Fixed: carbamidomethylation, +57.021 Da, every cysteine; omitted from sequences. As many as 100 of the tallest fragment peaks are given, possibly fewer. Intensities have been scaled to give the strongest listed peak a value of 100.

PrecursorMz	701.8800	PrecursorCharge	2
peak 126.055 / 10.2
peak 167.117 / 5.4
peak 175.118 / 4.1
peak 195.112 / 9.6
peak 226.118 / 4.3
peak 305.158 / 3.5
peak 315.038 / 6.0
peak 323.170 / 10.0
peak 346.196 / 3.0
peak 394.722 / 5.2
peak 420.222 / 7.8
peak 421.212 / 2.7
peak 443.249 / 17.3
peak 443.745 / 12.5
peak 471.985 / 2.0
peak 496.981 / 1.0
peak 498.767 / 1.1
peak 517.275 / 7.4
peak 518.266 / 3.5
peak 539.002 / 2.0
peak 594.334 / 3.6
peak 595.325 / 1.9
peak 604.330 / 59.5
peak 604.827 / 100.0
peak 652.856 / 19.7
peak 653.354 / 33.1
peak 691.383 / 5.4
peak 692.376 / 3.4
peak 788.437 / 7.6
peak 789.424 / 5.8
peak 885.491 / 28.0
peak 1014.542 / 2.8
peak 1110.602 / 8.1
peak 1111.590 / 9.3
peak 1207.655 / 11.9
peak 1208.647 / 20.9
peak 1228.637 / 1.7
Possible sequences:
1) PPPPQPPPPPPQR selected as M+1 (85%)
2) PPPPQ(+0.98)PPPPPPQR (5%)
The extra dalton could be deamidation or an isotope peak.
Calculated monoisotopic mass: 1400.7565 Da
Matched intensity: 81%
Bonds covered: 8 of 12
Taxon: Homo sapiens
Observed mass: 1401.745 Da (M+1 peak)
Stretches of unproven order: P4-Q5, P9-Q12
Fragment assignments (first sequence):
a(2): 167.117
y(1): 175.118
b(2): 195.112
int PQ: 226.118
int PPQ: 323.170
y(6)^2+: 346.196
y(7)^2+: 394.722
int PPPQ: 420.222
y(8)^2+: 443.249
y(9)-NH3^2+: 498.767
b(5): 517.275
y(5): 594.334
y(11)^2+: 604.330
y(11)^2+ M+1: 604.827
y(12)^2+: 652.856
y(12)^2+ M+1: 653.354
y(6): 691.383
prec-H2O^2+: 692.376
y(7): 788.437
y(8): 885.491
y(10): 1110.602
y(11): 1207.655

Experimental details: organism=Homo sapiens. Fragmented using HCD.